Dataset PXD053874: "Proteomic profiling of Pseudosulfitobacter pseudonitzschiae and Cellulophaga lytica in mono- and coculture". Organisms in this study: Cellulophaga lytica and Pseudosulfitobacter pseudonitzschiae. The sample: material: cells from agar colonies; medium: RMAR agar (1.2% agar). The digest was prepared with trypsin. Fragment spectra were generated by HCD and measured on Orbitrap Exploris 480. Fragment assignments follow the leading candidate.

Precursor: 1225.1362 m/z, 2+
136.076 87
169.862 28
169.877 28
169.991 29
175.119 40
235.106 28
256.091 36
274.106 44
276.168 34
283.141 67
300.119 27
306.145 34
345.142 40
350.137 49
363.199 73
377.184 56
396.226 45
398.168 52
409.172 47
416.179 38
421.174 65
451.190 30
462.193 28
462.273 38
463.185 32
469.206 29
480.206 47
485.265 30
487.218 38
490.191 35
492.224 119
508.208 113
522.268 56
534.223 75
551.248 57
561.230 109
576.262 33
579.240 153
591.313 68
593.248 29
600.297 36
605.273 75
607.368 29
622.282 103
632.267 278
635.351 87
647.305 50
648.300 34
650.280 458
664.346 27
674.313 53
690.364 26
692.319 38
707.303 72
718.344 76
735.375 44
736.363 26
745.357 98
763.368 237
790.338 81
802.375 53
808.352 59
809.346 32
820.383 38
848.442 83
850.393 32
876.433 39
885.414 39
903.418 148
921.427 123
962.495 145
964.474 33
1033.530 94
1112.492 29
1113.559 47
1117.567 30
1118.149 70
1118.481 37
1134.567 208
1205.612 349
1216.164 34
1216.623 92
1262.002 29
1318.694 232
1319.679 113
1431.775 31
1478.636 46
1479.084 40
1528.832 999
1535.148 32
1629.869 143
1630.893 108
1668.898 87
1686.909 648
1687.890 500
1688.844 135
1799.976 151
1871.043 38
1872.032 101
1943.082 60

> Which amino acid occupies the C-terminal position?
R, arginine.

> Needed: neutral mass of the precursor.
2448.258 Da, found by subtracting 1.00728 from the m/z and multiplying the difference by 2.

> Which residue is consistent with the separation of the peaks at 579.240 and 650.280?
Difference 71.040, in line with alanine (A) (residue mass 71.037).

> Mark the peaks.
136.076 [immonium Y] | 175.119 [y1] | 235.106 [int YA] | 256.091 [b3-H2O] | 274.106 [b3] | 276.168 [y2] | 306.145 [int YAA] | 350.137 [int DYA] | 363.199 [y3] | 377.184 [int YAAA] | 421.174 [int DYAA] | 480.206 [a5] | 490.191 [b5-H2O] | 508.208 [b5] | 551.248 [a6] | 561.230 [b6-H2O] | 579.240 [b6] | 591.313 [y5] | 622.282 [a7] | 632.267 [b7-H2O] | 650.280 [b7] | 745.357 [b8-H2O] | 763.368 [b8] | 802.375 [b9-H2O] | 820.383 [b9] | 848.442 [y8] | 903.418 [b10-H2O] | 921.427 [b10] | 962.495 [y9] | 1033.530 [y10] | 1113.559 [b12-H2O] | 1117.567 [y11-NH3] | 1134.567 [y11] | 1205.612 [y12] | 1216.623 [precursor-NH3++] | 1318.694 [y13] | 1431.775 [y14] | 1528.832 [y15] | 1629.869 [y16] | 1668.898 [y17-H2O] | 1686.909 [y17] | 1799.976 [y18] | 1871.043 [y19]

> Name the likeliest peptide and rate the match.
GTDYAAAIGTPIIATANGTVVESTR (near certain, 98%)

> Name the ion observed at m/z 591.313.
m/z 591.313 is y5: the last 5 residues (VESTR), charge 1+.

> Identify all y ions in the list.
y1, y2, y3, y5, y8, y9, y10, y11, y12, y13, y14, y15, y16, y17, y18 and y19.

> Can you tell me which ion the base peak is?
For m/z 1528.832, the assignment is y15: the last 15 residues (PIIATANGTVVESTR), charge 1+.